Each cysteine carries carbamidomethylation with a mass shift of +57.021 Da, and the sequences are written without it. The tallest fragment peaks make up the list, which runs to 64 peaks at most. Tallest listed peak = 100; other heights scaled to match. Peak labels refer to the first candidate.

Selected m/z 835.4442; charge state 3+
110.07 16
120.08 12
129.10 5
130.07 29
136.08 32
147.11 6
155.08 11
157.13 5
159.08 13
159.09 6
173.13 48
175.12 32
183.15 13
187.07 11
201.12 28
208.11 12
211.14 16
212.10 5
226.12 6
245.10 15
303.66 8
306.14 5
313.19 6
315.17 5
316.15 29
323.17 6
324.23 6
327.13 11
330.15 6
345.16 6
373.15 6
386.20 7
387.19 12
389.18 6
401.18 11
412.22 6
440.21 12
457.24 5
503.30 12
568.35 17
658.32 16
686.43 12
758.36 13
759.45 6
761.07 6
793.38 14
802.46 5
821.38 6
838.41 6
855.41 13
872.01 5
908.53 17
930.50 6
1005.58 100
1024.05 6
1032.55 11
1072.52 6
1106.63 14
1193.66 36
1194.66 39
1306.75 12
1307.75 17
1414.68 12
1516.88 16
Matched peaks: 147.11 (y1 +K), 568.35 (y5), 908.53 (y8 +PSR), 1005.58 (y9 +P), 503.30 (y9(2+)), 1106.63 (y10 +T), 1193.66 (y11 +S), 1306.75 (y12 +I), 1516.88 (y14 +PL), 1024.05 (y20(2+)), 201.12 (b2 +SL), 316.15 (b3 +N[Deamidated]), 387.19 (b4 +A), 129.10 (y1-H2O), 440.21 (b5-H2O), 173.13 (a2), 155.08 (internal GP), 159.08 (internal AS), 183.15 (internal PL-CO), 187.07 (internal N[Deamidated]A), 211.14 (internal PL), 226.12 (internal PQ), 323.17 (internal PPQ), 324.23 (internal PLI), 373.15 (internal AM[Oxidation]GP), 1194.66 (y11+i), 1307.75 (y12+i)
Proposed peptide: SLN[Deamidated]AASAM[Oxidation]GPAPLISTPPSRPPQVK
How sure: fairly high
Also possible: -
Mods: deamidation on N3 and oxidation on M8
Monoisotopic mass: 2503.3105 Da
Intensity explained: 57%
Cleavages seen: 12 of 24
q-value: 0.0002
Measured neutral mass: 2503.311 Da
Order not shown by the fragments: S1-L2, S6-A11, P12-L13, P18-R20, P21-V24

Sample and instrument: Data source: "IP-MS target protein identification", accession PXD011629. Experimental condition: material: SDS-PAGE gel band of immunoprecipitate; treatment: immunoprecipitation with monoclonal antibody; extract: antibody pull-down, in-gel digest. The enzyme used for digestion was trypsin. Frag. method: HCD.